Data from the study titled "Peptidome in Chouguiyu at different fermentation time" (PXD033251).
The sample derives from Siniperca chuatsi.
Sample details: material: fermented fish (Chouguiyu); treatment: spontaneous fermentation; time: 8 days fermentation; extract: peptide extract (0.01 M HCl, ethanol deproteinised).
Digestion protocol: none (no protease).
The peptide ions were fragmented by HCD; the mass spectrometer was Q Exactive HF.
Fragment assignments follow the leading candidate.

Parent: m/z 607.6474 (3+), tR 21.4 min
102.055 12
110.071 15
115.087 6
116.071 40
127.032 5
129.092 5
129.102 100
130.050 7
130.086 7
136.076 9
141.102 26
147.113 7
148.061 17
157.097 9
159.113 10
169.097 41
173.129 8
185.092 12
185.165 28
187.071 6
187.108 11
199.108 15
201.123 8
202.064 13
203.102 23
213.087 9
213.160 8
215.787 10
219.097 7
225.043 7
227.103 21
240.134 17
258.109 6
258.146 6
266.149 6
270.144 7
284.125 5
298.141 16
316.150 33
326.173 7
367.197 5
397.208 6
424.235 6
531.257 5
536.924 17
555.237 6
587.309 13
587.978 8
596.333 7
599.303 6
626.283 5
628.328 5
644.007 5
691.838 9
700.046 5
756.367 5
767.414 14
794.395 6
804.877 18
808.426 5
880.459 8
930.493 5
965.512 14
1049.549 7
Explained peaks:
* 147.113 = y1+ +K
* 599.303 = y10++
* 691.838 = y12++ +GQ
* 756.367 = y13++ +E
* 804.877 = y14++ +P
* 536.924 = y14+++
* 213.160 = b2+ +VI
* 129.102 = y1-H2O+
* 130.086 = y1-NH3+
* 258.146 = y2-H2O+
* 185.165 = a2+
* 102.055 = immonium E
Peptide candidates:
1. VIPEGQFMDNKKASEK: 0.90
Mods: none; Precursor error: +3.6 ppm; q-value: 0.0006; Neutral mass: 1819.920 Da; Residues the ladder does not order: V1-I2, G5-Q6, F7-E15